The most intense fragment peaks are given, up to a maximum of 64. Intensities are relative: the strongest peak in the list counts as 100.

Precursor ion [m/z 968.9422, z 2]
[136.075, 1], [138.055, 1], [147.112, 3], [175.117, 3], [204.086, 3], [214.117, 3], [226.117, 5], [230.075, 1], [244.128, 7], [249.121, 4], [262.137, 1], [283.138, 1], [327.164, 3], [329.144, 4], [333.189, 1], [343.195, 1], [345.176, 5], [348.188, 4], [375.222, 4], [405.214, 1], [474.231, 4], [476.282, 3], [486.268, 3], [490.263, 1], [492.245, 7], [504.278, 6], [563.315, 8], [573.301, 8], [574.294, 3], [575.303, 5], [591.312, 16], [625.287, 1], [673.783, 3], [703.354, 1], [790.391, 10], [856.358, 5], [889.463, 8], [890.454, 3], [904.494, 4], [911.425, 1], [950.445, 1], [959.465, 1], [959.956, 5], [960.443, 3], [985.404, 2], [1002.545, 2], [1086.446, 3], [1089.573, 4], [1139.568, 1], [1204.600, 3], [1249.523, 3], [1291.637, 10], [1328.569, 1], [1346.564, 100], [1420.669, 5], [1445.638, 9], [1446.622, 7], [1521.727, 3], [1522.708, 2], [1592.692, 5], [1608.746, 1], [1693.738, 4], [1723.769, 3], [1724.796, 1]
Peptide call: DKTFVPYTEAC[Carbamidomethyl]YEASR (confidence 99%)
Molecular formula: C85H125N21O29S
Precursor mass error: +1.3 ppm
Share of listed intensity explained: 66%
Measured neutral mass: 1935.870 Da
Assigned peaks:
* 1346.564 = y11+
* 591.312 = b5+
* 1445.638 = y12+
* 573.301 = b5-H2O+
* 563.315 = a5+
* 244.128 = b2+
* 492.245 = b4+
* 1592.692 = y13+
* 345.176 = b3+
* 226.117 = b2-H2O+
* 856.358 = y7+
* 1693.738 = y14+
* 249.121 = internal TF
* 348.188 = internal TFV
* 474.231 = b4-H2O+
* 673.783 = y11++
* 960.443 = precursor-NH3++
* 1086.446 = y9+
* 327.164 = b3-H2O+
* 175.117 = y1+
* 476.282 = internal KTFV
* 574.294 = b5-NH3+
* 1249.523 = y10+
* 985.404 = y8+
* 136.075 = imm. Y
* 1328.569 = y11-H2O+
* 333.189 = y3+
* 625.287 = y5+
* 911.425 = y15++

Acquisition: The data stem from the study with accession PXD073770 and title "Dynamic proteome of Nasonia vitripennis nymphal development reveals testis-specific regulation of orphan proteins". The sample analysed here came from Nasonia vitripennis. The peptides come from proteins digested with trypsin. The mass spectrometer used for acquisition was Q Exactive HF.